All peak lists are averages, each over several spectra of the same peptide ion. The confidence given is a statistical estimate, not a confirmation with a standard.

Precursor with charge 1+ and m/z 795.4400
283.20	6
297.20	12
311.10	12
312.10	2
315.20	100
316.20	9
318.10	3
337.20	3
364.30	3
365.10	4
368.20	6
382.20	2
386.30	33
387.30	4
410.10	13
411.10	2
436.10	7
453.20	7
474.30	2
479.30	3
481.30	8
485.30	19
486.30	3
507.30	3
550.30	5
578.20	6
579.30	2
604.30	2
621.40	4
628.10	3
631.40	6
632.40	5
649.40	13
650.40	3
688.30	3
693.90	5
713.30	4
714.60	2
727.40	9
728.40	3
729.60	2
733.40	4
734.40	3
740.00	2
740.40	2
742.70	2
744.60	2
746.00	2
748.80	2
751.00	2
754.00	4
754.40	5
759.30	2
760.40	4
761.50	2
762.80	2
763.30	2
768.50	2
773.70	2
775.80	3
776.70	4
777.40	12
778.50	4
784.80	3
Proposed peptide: YFVAPAK
Confidence: 99%
Modified residues: none
Calculated mass: 794.4327 Da
Explained intensity: 56%
Peaks accounted for: 297.20 = y(3)-H2O; 311.10 = b(2); 315.20 = y(3); 386.30 = y(4); 387.30 = y(4)+i; 410.10 = b(3); 411.10 = b(3)+i; 481.30 = b(4); 485.30 = y(5); 486.30 = y(5)+i; 649.40 = b(6); 650.40 = b(6)+i; 777.40 = p-H2O

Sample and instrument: Source species: Rattus norvegicus. The peptide ions were fragmented by CID. MS2 resolution: low (0.5 m/z tolerance).